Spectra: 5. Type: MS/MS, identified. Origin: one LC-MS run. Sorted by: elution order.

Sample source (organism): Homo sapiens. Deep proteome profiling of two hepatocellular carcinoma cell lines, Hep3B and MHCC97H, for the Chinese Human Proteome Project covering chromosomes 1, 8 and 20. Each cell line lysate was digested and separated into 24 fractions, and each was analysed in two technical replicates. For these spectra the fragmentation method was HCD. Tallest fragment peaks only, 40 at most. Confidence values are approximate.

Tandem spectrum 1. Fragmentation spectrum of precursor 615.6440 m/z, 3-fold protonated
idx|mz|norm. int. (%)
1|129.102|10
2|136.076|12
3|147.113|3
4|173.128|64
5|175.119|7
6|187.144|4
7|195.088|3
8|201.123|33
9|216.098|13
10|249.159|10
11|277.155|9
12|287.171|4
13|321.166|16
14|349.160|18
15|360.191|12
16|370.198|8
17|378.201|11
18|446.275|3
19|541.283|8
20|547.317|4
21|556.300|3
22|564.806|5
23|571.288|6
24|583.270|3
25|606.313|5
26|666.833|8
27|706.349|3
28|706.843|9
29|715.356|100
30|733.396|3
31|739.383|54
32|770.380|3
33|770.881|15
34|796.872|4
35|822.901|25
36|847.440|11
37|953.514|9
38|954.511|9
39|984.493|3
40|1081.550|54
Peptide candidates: {"SLSQPGGHPHNWTAISR": "99%"}
Modified residues: none
Monoisotopic mass: 1843.9078 Da
Share of listed intensity explained: 67%
Taxon: Homo sapiens
Measured neutral mass: 1843.910 Da
Fragment annotation:
y13^2+	715.36
a2	173.13
y9	1081.55
b2	201.12
y15^2+	822.90
internal-PHN	349.16
y14-NH3^2+	770.88
internal-SQ	216.10
y7	847.44
y13-NH3^2+	706.84
y9^2+	541.28
y12^2+	666.83
y1	175.12
y5	547.32
y14-H2O^2+	770.38
y6	733.40
y8	984.49
y4	446.28
internal-GH	195.09
y13-H2O^2+	706.35
internal-PGGHPH	583.27

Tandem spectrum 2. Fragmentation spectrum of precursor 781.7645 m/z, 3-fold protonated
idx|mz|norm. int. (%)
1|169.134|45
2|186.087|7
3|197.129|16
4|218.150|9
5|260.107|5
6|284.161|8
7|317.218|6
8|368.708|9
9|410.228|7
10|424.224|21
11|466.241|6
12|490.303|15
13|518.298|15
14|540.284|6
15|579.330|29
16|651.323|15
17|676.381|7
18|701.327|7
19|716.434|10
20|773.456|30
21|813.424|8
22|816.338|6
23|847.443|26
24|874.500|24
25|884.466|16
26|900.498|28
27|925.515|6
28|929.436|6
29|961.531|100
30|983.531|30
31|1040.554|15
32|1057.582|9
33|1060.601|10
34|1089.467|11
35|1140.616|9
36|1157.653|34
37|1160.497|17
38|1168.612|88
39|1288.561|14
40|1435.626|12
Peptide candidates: {"QPIPVASHAVGQPVSTGGQTLVAK with an M+1 precursor": "85%"}
Modified residues: none
Monoisotopic mass: 2341.2754 Da
Share of listed intensity explained: 69%
Taxon: Homo sapiens
Measured neutral mass: 2342.272 Da (M+1 peak)
Fragment annotation:
y10	961.53
b12-NH3	1168.61
internal-PV-CO	169.13
y12	1157.65
y8	773.46
b10-NH3	983.53
y12^2+	579.33
y9	874.50
b9-NH3	884.47
internal-PV	197.13
b5-NH3	518.30
b11-NH3	1040.55
y11	1060.60
y7	716.43
y2	218.15
b11	1057.58
b8-NH3	813.42
internal-PVS	284.16
internal-GQ	186.09
y3	317.22

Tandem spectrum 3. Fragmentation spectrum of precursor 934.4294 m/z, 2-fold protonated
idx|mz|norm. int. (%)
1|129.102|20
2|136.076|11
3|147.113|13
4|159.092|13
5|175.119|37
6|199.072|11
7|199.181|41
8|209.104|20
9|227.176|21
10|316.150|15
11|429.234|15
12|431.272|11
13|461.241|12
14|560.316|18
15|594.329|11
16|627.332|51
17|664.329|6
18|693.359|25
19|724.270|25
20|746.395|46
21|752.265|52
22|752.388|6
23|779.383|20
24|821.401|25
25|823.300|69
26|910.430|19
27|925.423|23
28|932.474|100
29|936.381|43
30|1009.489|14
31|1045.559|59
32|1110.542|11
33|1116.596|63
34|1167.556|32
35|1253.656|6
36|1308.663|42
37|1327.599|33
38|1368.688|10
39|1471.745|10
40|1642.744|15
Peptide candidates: {"(pyro)-QDWSDHAIWWEQKR": "99%"}
Modified residues: cyclisation to pyroglutamate on the N-terminus
Monoisotopic mass: 1866.8438 Da
Share of listed intensity explained: 64%
Taxon: Homo sapiens
Measured neutral mass: 1866.844 Da
Fragment annotation:
y6	932.47
b7	823.30
y8	1116.60
y7	1045.56
b6	752.27
y9^2+	627.33
y5	746.40
b8	936.38
y1	175.12
a6	724.27
y12^2+	821.40
precursor-H2O^2+	925.42
internal-HA	209.10
y4	560.32
imm W	159.09
a2	199.07
y3	431.27
y10	1368.69
y9	1253.66

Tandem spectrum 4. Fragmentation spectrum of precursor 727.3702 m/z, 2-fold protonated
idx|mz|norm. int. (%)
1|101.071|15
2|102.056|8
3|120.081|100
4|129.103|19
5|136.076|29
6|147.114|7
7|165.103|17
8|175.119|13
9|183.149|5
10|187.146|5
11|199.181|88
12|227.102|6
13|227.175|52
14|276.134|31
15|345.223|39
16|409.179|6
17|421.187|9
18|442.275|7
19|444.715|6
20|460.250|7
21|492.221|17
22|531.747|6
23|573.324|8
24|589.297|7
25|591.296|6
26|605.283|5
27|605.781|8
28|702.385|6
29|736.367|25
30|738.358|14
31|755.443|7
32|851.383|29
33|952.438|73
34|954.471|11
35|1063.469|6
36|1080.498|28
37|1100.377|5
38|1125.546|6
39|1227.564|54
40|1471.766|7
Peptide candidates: {"LIFQTDFEDGIR": "99%"}
Modified residues: none
Monoisotopic mass: 1452.7249 Da
Share of listed intensity explained: 74%
Taxon: Homo sapiens
Measured neutral mass: 1452.726 Da
Fragment annotation:
imm F	120.08
a2	199.18
y8	952.44
y10	1227.56
b2	227.18
y3	345.22
internal-FQ	276.13
y7	851.38
y9	1080.50
y6	736.37
imm Q	101.07
y1	175.12
imm E	102.06
y10-NH3^2+	605.78
y4	460.25
y5	589.30
y9-H2O^2+	531.75
y9-NH3	1063.47
y10-H2O^2+	605.28

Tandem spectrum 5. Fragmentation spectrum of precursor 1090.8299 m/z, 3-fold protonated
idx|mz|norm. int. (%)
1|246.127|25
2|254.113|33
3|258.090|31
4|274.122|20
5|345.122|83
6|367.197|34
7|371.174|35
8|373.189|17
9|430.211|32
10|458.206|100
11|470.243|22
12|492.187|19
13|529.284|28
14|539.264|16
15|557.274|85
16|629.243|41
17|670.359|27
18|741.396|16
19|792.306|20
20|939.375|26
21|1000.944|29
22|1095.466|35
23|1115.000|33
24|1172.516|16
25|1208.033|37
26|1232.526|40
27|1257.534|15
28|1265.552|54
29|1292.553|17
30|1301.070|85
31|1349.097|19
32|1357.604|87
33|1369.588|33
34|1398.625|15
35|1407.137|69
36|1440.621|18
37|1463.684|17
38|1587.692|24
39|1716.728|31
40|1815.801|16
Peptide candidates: {"SPC(cam)IVLADADLDNAVEFAHHGVFYHQGQC(cam)": "99%"}
Modified residues: carbamidomethylation on C3 and carbamidomethylation on C29
Monoisotopic mass: 3269.4659 Da
Share of listed intensity explained: 94%
Taxon: Homo sapiens
Measured neutral mass: 3269.468 Da
Fragment annotation:
b4	458.21
y24^2+	1357.60
y23^2+	1301.07
b5	557.27
b3	345.12
y25^2+	1407.14
y22^2+	1265.55
y5	629.24
y10	1232.53
y21^2+	1208.03
y9	1095.47
internal-PC(cam)I	371.17
y19^2+	1115.00
y11	1369.59
a4	430.21
y14	1716.73
internal-PC(cam)	258.09
y17^2+	1000.94
a5	529.28
b6	670.36
y7	939.38
internal-C(cam)I-CO	246.13
y13	1587.69
internal-PC(cam)IV	470.24
internal-C(cam)I	274.12
y6	792.31
y24-NH3^2+	1349.10
y4	492.19
y12	1440.62
internal-C(cam)IV	373.19
y23-NH3^2+	1292.55
y26^2+	1463.68
b5-H2O	539.26
y20^2+	1172.52
b7	741.40
y15	1815.80
y25-NH3^2+	1398.63